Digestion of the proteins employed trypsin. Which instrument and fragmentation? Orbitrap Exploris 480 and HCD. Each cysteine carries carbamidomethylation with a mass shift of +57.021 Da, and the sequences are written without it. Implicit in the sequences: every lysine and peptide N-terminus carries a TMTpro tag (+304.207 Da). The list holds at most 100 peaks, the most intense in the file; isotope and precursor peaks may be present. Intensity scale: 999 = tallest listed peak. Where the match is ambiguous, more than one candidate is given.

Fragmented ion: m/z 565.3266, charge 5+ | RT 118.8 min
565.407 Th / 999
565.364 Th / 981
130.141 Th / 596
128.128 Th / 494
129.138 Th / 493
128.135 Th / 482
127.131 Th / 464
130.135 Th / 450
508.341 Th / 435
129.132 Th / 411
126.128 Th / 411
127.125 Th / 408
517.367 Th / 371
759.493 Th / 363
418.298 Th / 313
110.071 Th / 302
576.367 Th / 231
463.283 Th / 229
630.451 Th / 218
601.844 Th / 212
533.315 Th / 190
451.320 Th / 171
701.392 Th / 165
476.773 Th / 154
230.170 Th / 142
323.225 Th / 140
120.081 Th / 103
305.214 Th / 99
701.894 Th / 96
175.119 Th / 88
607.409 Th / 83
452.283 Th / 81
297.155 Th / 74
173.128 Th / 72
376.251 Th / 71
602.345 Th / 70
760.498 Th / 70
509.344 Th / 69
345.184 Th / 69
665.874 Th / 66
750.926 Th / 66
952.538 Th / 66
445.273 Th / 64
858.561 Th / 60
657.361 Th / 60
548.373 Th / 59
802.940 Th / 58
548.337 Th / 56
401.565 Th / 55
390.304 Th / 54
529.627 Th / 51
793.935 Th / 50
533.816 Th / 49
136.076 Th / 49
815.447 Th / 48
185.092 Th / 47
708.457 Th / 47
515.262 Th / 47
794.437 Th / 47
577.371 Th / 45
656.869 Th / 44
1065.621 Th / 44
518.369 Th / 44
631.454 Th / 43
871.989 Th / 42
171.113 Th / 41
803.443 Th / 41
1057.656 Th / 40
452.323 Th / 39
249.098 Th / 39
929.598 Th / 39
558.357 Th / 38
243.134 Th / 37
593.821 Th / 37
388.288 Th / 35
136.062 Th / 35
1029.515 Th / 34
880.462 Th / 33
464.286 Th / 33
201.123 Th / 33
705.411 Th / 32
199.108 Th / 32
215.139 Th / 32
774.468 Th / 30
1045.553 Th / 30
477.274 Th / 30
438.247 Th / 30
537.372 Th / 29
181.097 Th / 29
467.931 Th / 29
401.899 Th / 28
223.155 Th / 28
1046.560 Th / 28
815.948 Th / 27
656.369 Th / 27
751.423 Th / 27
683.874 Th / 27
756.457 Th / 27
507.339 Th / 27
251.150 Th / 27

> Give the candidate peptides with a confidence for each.
ASLPTLGFTHFQPAQLTTVGK
Estimated confidence: 99%
Lower-ranked matches: -

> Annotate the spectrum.
immonium H 110.071
immonium F 120.081
reporter 126.128
reporter 127.125
reporter 127.131
reporter 128.128
reporter 128.135
reporter 129.132
reporter 129.138
reporter 130.135
reporter 130.141
int. QPA 297.155
whole tag 305.214
b1 376.251
b2-H2O 445.273
y1 451.320
y1 13C 452.323
b2 463.283
b2 13C 464.286
y2 508.341
y2 13C 509.344
a3 548.373
b3-H2O 558.357
b3 576.367
b3 13C 577.371
y3 607.409
b10-H2O²⁺ 656.369
y4 708.457
b5-H2O 756.457
b5 774.468
b12-H2O²⁺ 793.935
b12-H2O²⁺ 13C 794.437
b12²⁺ 802.940
b12²⁺ 13C 803.443